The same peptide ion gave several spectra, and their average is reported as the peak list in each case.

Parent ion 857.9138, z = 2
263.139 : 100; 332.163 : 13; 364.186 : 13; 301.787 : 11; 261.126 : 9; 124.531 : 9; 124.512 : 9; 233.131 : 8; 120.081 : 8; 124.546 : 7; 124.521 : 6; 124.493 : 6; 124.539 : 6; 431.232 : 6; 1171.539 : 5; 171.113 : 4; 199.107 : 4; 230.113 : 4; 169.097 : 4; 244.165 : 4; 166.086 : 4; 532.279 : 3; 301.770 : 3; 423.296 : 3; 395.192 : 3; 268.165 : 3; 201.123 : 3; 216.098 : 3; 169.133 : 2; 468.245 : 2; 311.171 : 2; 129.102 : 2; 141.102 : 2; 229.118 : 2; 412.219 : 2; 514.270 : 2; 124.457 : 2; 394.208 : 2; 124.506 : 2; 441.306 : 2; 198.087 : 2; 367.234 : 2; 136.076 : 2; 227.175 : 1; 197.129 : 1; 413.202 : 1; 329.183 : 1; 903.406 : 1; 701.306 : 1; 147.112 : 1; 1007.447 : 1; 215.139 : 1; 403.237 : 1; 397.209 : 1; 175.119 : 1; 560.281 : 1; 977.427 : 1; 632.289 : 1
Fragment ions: 120.081 F immonium; 166.086 y_1; 171.113 int(AV); 197.129 b_2-CH4SO; 198.087 int(GTG-H2O); 199.107 int(TP); 201.123 int(VT); 216.098 int(GTG); 229.118 int(EV); 233.131 a_2; 261.126 b_2; 263.139 y_2; 268.165 b_3-CH4SO; 332.163 b_3; 364.186 y_3; 367.234 b_4-CH4SO; 403.237 a_4; 431.232 b_4; 514.270 b_5-H2O; 532.279 b_5
First choice: M(ox)IAVTTTSGTGSEVTPF
Estimated probability: 0.90
Other contenders: none
Modified residues: oxidation on M1
Elemental formula: C73H119N17O28S
Intensity explained: 62%
Bonds covered: 7 of 16

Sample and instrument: The origin of the sample is Escherichia coli. Fragmentation method: HCD.